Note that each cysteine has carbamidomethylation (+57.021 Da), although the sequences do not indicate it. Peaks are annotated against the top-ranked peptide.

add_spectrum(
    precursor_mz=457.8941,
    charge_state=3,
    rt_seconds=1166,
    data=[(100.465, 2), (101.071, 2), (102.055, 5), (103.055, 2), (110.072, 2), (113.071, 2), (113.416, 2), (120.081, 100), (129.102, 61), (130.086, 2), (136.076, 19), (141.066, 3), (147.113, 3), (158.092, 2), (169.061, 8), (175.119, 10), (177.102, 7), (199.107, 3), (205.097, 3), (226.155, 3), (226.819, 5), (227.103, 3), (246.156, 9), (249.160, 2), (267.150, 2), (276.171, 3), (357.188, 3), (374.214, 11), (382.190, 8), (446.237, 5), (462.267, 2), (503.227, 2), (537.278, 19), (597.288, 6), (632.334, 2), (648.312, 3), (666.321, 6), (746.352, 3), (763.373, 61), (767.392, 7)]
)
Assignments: imm(Q) 101.071 | a1 102.055 | imm(F) 120.081 | imm(Y) 136.076 | y1-NH3 158.092 | b2-H2O 169.061 | y1 175.119 | int(GF-CO) 177.102 | int(PE-CO) 199.107 | int(GF) 205.097 | int(KP) 226.155 | int(PE) 227.103 | y2 246.156 | int(FK) 276.171 | y3-NH3 357.188 | y3 374.214 | y6^2+ 382.190 | y7^2+ 446.237 | y4 537.278 | y5-H2O 648.312 | y5 666.321 | y6-NH3 746.352 | y6 763.373
Candidate peptides:
1) EGFFKPEYQAR (high)
Molecular formula: C64H90N16O18
Calculated mass: 1370.6619 Da
Error: -1.0 ppm
Explained intensity: 74%
Bonds covered: 7 of 10
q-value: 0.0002
Protein match: Valine--tRNA ligase, mitochondrial (Vars2, Q3U2A8)
Location: 120-130
Organism: Mus musculus
Neutral mass: 1370.660 Da

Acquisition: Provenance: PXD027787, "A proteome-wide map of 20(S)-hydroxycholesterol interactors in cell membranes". The sample material stems from Mus musculus. Recorded for this sample: strain: NIH3T3; material: cell lysate; extract: biotinylated 20(S)-hydroxycholesterol probe pulldown. Protease: trypsin. How were the ions fragmented? By HCD.